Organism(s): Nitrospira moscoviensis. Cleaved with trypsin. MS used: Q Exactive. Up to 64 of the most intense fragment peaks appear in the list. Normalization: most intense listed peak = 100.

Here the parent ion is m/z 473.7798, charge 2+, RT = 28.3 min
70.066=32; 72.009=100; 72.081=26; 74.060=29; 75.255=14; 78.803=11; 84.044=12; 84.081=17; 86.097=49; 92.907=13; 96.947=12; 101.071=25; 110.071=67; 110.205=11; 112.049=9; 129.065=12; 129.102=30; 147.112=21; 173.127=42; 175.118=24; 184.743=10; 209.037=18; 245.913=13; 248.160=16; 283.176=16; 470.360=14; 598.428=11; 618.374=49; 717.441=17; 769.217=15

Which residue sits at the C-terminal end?
Lysine, i.e. K.

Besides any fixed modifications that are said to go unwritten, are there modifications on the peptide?
None to report.

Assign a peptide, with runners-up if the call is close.
GATVSVALTK, confident, 99%

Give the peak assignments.
imm V at 72.081, imm T at 74.060, imm K-NH3 at 84.081, imm L/I at 86.097, a2 at 101.071, b2 at 129.065, y1-H2O at 129.102, y1 at 147.112, y2 at 248.160, y6 at 618.374, y7 at 717.441

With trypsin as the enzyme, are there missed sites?
The peptide contains none.

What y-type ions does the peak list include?
y1, y2, y6 and y7.

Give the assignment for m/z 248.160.
m/z 248.160 is due to y2, that is, the last 2 residues (TK), charge 1+.

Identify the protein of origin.
DUF5666 domain-containing protein (NITMOv2_0572, A0A0K2G7S6), residues 46 to 55.